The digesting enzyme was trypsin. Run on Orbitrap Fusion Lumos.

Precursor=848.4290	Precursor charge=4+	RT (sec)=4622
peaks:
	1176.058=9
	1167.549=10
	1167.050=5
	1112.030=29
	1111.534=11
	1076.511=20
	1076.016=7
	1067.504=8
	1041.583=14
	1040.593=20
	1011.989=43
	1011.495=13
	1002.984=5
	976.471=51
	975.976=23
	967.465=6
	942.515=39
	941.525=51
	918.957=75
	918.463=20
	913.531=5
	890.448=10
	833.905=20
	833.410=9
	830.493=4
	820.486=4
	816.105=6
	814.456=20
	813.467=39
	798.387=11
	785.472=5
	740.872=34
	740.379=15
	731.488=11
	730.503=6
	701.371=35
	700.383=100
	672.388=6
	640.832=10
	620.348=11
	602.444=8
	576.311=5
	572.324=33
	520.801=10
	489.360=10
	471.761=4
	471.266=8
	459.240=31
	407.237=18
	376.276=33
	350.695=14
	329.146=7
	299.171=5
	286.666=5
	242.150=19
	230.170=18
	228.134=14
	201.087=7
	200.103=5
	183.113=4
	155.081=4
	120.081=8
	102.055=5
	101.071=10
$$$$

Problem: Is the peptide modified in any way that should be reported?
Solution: Yes, this peptide carries a TMT 6/10/11-plex tag on the N-terminus, methylthio (MMTS) blocking on C21, deamidation on Q23 and a TMT 6/10/11-plex tag on K26.

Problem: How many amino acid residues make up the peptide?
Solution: Length: 26 residues.

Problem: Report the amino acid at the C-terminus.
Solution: Lysine (K)

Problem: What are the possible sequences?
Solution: [TMT6plex]-NDLQLQVQAEADGLADAEERC[Methylthio]DQ[Deamidated]LIK[TMT6plex], probability 95%

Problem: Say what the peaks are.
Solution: 101.071 is immonium Q | 102.055 is immonium E | 200.103 is int(QA) | 201.087 is int(AE) | 228.134 is int(QV) | 230.170 is whole tag | 242.150 is int(LQ) | 299.171 is int(VQA) | 329.146 is int(QAE) | 376.276 is y1 | 459.240 is b2 | 489.360 is y2 | 572.324 is b3 | 576.311 is y7++ | 602.444 is y3 | 640.832 is y8++ | 672.388 is a4 | 700.383 is b4 | 731.488 is y4 | 740.872 is y10++ | 785.472 is a5 | 798.387 is y11++ | 813.467 is b5 | 833.905 is y12++ | 890.448 is y13++ | 913.531 is a6 | 918.957 is y14++ | 941.525 is b6 | 967.465 is y15-H2O++ | 976.471 is y15++ | 1002.984 is y16-H2O++ | 1011.989 is y16++ | 1040.593 is b7 | 1067.504 is y17-H2O++ | 1076.511 is y17++ | 1112.030 is y18++ | 1167.050 is y19-H2O++ | 1167.549 is y19-NH3++ | 1176.058 is y19++

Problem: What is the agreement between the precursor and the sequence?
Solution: Calculation gives m/z 848.4285, hence an error of +0.6 ppm.

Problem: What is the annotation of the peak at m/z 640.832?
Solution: The peak at m/z 640.832 is the ion y8++, which here means the last 8 residues (ERCDQLIK), charge 2+.

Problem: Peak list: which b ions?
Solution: b2, b3, b4, b5, b6 and b7.